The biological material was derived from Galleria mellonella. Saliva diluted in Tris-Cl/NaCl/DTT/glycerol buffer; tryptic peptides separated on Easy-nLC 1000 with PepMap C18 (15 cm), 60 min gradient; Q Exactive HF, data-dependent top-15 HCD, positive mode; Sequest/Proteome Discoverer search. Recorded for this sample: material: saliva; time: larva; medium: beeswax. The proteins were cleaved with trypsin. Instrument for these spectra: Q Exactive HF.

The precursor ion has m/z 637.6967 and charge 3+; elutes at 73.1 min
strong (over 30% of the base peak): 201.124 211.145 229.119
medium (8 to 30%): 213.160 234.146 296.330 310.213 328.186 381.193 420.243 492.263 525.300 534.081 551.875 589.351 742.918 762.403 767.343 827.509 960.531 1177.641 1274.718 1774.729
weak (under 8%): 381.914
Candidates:
- DLVVPLVSQVVDNLK(+58.01)SK (prob. 0.75)
Neutral mass: 1910.068 Da
Peaks accounted for: 201.124 is a2+ | 211.145 is int(PL) | 213.160 is int(LV) | 229.119 is b2+ | 234.146 is y2+ | 310.213 is int(VPL) | 328.186 is b3+ | 420.243 is y3+ | 525.300 is int(PLVSQ) | 742.918 is y13++ | 762.403 is y6+ | 960.531 is y8+ | 1274.718 is y11+